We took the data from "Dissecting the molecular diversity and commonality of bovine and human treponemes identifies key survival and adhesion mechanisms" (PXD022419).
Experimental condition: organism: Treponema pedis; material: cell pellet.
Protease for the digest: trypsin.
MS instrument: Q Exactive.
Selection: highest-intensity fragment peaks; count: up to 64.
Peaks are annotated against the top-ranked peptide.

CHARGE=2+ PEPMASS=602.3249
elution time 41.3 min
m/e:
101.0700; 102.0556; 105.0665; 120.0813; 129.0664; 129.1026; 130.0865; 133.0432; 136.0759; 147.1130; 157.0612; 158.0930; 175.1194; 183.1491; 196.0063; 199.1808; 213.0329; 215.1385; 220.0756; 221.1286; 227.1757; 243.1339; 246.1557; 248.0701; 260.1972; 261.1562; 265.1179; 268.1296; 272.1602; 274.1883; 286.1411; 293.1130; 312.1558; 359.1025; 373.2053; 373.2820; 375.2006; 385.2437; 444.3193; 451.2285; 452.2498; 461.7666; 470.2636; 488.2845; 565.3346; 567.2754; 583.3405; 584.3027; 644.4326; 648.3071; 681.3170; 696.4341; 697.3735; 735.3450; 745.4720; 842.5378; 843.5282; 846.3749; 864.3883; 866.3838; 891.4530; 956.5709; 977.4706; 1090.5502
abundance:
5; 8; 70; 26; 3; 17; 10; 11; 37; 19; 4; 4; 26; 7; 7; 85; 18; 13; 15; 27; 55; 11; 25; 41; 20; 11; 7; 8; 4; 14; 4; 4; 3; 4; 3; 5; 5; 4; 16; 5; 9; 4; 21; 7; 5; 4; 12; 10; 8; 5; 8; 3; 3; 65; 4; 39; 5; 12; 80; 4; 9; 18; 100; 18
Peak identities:
imm(E) 102.0556
imm(C(cam)) 133.0432
y1-NH3 158.0930
y1 175.1194
a2 199.1808
int. IE-CO 215.1385
int. SC[Carbamidomethyl]-CO 220.0756
b2 227.1757
int. IE 243.1339
y2 246.1557
int. SC[Carbamidomethyl] 248.0701
y3 375.2006
y4 488.2845
y5 648.3071
y6 735.3450
y7-H2O 846.3749
y7 864.3883
y8 977.4706
y9 1090.5502
Candidate: ILIESC[Carbamidomethyl]IEAR
Confidence: firm
Modifications: carbamidomethylation on C6 | Formula: C51H90N14O17S | Calculated mass: 1202.6329 Da | Precursor error: +1.9 ppm | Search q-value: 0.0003 | From protein: D-alanine--D-alanine ligase (ddl, S5ZV66) | Protein positions: 221-230 | Measured neutral mass: 1202.635 Da | Order not fixed by the main ion series: none